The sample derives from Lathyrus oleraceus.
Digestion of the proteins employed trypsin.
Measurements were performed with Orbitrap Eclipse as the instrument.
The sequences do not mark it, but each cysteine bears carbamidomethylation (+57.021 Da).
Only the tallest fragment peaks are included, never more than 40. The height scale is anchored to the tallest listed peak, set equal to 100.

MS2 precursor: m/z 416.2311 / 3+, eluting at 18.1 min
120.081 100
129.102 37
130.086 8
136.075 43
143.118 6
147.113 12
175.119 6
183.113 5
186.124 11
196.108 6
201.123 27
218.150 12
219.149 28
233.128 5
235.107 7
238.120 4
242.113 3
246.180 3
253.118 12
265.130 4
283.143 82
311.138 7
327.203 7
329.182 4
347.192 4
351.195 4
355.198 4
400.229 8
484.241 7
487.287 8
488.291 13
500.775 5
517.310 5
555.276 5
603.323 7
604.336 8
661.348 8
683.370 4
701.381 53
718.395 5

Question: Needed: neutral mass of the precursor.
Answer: It comes to 1245.671 Da, via (m/z − 1.00728) × 3.

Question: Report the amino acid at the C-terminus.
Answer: K, lysine.

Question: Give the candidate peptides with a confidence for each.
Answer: FVNGKPSGIEAK
Reliability: secure

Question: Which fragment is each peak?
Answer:
* 147.113 = y1+ +K
* 218.150 = y2+ +A
* 347.192 = y3+ +E
* 701.381 = y7+
* 351.195 = y7++
* 500.775 = y10++ +NGK
* 129.102 = y1-H2O+
* 130.086 = y1-NH3+
* 201.123 = y2-NH3+
* 329.182 = y3-H2O+
* 683.370 = y7-H2O+
* 219.149 = a2+
* 186.124 = int GK
* 242.113 = int PSG
* 355.198 = int PSGI
* 484.241 = int PSGIE
* 555.276 = int PSGIEA
* 120.081 = Imm-F